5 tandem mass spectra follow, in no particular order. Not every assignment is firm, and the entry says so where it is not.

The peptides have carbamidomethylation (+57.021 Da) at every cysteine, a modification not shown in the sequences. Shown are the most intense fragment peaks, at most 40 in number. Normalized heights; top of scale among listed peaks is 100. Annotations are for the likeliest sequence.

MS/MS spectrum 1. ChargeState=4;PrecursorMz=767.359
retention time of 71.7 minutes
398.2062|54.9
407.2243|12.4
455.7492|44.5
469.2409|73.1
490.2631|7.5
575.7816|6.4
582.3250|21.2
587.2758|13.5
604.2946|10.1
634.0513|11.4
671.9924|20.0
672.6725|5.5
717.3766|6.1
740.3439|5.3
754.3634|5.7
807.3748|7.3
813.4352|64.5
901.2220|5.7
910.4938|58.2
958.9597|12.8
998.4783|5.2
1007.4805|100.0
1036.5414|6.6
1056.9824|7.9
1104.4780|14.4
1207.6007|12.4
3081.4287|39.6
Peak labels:
- b5, 398.2062
- y8 2+, 407.2243
- y9 2+, 455.7492
- b6, 469.2409
- y10-H3PO4 2+, 490.2631
- y13-H3PO4 2+, 575.7816
- b7, 582.3250
- y14-H3PO4 2+, 604.2946
- y8, 813.4352
- y9, 910.4938
- y25-H3PO4 2+, 958.9597
- y26-H3PO4 2+, 1007.4805
- y11-H3PO4, 1036.5414
- y14-H3PO4, 1207.6007
Match: [Acetyl]-AAAAAALSGAGTPPAGGGAGGGGAGGGGS[Phospho]PPGGWAVAR
Confidence: 90%
Close rivals: -
Formula: C126H197N42O46P
Bonds covered: 5 of 37
Taxon: Homo sapiens

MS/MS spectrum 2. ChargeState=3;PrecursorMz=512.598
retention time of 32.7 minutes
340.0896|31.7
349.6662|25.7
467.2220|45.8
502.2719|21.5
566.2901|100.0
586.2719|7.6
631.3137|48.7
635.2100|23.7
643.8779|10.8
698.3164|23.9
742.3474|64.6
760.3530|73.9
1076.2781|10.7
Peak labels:
- b4, 467.2220
- y4, 502.2719
- b5, 566.2901
- y5, 631.3137
- y6-H2O, 742.3474
- y6, 760.3530
Match: SHLEVPLEENVNR
Confidence: 90%
Close rivals: -
Formula: C65H106N20O23
Bonds covered: 5 of 12
Taxon: Homo sapiens

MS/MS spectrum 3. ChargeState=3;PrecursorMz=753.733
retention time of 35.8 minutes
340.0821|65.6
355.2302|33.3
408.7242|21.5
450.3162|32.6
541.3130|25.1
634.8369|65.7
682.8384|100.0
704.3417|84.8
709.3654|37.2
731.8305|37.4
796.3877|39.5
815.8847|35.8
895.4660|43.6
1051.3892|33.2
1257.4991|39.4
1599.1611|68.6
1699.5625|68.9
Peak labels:
- b3, 355.2302
- b4-H2O, 450.3162
- y12 2+, 704.3417
- y6, 709.3654
- y7, 796.3877
- y8, 895.4660
Match: QLLLQQQQQQQVSGLKS[Phospho]PK
Confidence: 85%
Close rivals: none of these (15%)
Formula: C94H164N29O33P
Bonds covered: 5 of 18
Taxon: Homo sapiens

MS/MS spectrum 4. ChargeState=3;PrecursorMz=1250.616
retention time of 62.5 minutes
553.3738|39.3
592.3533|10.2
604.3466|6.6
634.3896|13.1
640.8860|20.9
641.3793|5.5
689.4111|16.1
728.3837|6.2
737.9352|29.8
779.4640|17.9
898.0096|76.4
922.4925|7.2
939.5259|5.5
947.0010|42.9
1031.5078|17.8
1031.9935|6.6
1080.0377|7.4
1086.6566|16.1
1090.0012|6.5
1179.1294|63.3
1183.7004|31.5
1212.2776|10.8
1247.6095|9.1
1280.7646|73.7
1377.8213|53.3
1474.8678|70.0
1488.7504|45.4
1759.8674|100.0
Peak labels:
- y5, 553.3738
- y11 2+, 592.3533
- b5, 604.3466
- y12 2+, 640.8860
- y13 2+, 689.4111
- y14 2+, 737.9352
- y7, 779.4640
- y18-H3PO4 2+, 898.0096
- y18 2+, 947.0010
- y10, 1086.6566
- y11, 1183.7004
- b11, 1247.6095
- y12, 1280.7646
- y13, 1377.8213
- y14, 1474.8678
- b14, 1488.7504
- b17-H3PO4, 1759.8674
Match: KPSKYPLCSADAAVSTT[Phospho]PPGS[Phospho]PPPPPPLPEPPVLK
Confidence: 45%
Close rivals: KPSKYPLCSADAAVS[Phospho]TTPPGS[Phospho]PPPPPPLPEPPVLK (30%); KPSKYPLCSADAAVST[Phospho]TPPGS[Phospho]PPPPPPLPEPPVLK (10%); none of these (15%)
The site of the modification is ambiguous.
Taxon: Homo sapiens

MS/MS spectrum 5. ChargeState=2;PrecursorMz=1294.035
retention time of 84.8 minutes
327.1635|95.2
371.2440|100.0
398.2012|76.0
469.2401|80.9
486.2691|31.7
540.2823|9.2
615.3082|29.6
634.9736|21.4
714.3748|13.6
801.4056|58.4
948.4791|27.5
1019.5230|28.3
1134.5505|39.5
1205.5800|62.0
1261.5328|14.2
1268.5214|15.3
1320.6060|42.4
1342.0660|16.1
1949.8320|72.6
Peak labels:
- b4, 327.1635
- y3, 371.2440
- b5, 398.2012
- b6, 469.2401
- y4, 486.2691
- b7, 540.2823
- y5, 615.3082
- y6, 714.3748
- y7, 801.4056
- y8, 948.4791
- y9, 1019.5230
- y10, 1134.5505
- y11, 1205.5800
- y12, 1320.6060
- y18-H3PO4, 1949.8320
Match: [Acetyl]-AAAAAAAGDS[Phospho]DSWDADAFSVEDPVR
Confidence: 60%
Close rivals: [Acetyl]-AAAAAAAGDSDS[Phospho]WDADAFSVEDPVR (35%)
The site of the modification is ambiguous.
Taxon: Homo sapiens

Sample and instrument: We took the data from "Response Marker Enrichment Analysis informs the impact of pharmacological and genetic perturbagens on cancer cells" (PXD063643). This one is from Homo sapiens. The proteins underwent trypsin digestion. Measured on Q Exactive.